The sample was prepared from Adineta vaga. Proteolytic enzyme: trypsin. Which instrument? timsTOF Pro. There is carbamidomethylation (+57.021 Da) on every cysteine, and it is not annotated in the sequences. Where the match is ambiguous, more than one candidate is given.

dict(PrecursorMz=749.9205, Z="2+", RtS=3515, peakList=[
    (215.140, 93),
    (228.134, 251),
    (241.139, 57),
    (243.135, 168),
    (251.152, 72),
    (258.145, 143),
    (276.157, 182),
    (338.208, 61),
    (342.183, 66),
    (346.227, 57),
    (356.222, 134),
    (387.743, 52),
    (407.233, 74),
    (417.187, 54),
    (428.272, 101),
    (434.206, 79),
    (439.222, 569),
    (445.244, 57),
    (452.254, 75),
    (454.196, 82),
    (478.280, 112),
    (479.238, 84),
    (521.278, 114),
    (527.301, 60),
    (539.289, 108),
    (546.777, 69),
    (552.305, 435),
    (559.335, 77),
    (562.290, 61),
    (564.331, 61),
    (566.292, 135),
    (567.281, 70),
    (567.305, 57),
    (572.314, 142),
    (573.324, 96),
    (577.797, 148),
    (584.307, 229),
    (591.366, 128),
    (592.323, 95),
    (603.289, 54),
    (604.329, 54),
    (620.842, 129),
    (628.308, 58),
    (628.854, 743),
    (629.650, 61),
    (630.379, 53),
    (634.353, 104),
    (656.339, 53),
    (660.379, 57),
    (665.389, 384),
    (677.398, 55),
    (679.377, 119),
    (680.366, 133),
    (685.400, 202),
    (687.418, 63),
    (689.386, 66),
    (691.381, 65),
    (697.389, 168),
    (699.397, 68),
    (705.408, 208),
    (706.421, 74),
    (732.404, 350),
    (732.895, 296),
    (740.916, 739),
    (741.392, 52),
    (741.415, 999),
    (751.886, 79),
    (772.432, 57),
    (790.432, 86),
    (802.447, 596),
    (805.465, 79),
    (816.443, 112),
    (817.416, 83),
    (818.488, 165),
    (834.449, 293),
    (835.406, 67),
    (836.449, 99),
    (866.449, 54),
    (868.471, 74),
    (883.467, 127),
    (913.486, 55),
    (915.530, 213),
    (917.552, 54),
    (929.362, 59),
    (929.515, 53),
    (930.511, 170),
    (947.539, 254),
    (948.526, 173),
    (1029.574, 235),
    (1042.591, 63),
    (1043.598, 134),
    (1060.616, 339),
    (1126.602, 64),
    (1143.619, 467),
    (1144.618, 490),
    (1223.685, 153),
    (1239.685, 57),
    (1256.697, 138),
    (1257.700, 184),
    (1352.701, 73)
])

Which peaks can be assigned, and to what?
ion	m/z
prec-18^2+ iso1	741.415
y10^2+	628.854
prec-18^2+	740.916
y6	802.447
y3	439.222
y9 iso1	1144.618
y9	1143.619
y4	552.305
y5	665.389
b9	1060.616
b7	834.449
b8	947.539
internal IN	228.134
y8	1029.574
b5	584.307
y7	915.530
y11^2+	685.400
y10 iso1	1257.700
y2	276.157
b8-17	930.511
b2	243.135
b6	697.389
b10	1223.685
y2-18	258.145
y9^2+	572.314
y10	1256.697
b5-18	566.292
b3	356.222
b9-17	1043.598
b6-17	680.366
b6-18	679.377
b7-18	816.443
internal NLHL	478.280
a2	215.140
internal NNLH	479.238
b7-17	817.416
b4-18	452.254
internal LH	251.152
b5-17	567.281
y9-17	1126.602
b3-18	338.208
internal HLIY	527.301
y10-17	1239.685
b8-18	929.515

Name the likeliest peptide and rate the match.
1. ELINNLHLIYEK 99%

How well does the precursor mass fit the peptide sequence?
The deviation from the calculated m/z of 749.9168 is +4.9 ppm.

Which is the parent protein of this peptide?
Uncharacterized protein (EDS130_LOCUS29541, A0A816E7P5, Adineta ricciae), residues 326 to 337 (shared; other genes: 1).

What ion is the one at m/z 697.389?
m/z 697.389 = b6; the first 6 residues (ELINNL), charge 1+.

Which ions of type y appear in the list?
y2, y3, y4, y5, y6, y7, y8, y9, y10 and y11.